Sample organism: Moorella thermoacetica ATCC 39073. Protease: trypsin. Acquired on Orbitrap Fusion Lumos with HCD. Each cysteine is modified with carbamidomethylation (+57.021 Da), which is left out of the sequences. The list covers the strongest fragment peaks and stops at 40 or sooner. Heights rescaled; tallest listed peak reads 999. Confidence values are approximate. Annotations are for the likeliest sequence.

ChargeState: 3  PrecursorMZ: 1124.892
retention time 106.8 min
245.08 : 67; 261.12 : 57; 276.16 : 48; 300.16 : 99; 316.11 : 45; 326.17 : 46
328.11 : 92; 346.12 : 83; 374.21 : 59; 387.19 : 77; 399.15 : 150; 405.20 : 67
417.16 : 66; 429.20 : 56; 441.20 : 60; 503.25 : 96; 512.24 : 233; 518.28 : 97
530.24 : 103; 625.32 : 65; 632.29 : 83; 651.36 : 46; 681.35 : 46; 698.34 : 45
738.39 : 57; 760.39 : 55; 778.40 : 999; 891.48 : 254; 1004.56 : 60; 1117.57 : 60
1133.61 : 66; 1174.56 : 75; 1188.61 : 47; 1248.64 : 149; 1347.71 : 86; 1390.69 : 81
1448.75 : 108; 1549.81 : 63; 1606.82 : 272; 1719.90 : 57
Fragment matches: 651.36 -> y6 | 738.39 -> y7 +S | 1117.57 -> y10 +HEI | 1188.61 -> y11 +A | 1390.69 -> y13 +AM | 1174.56 -> y22++
Top hit: AGNDVVVIVSAPGDMTDDLIAMAHEISPNPPAR (0.60)
Probably co-isolated: IADETIGTTVDEILPYLEEK (2+, m/z 1125.08): 276.16 -> y2 | 300.16 -> b3 | 405.20 -> y3 | 429.20 -> b4 | 518.28 -> y4 | 530.24 -> b5 | 681.35 -> y5 | 778.40 -> y6 | 891.48 -> y7 | 1004.56 -> y8 | 1133.61 -> y9 | 1248.64 -> y10 | 1347.71 -> y11 | 1448.75 -> y12 | 1549.81 -> y13 | 1606.82 -> y14 | 1719.90 -> y15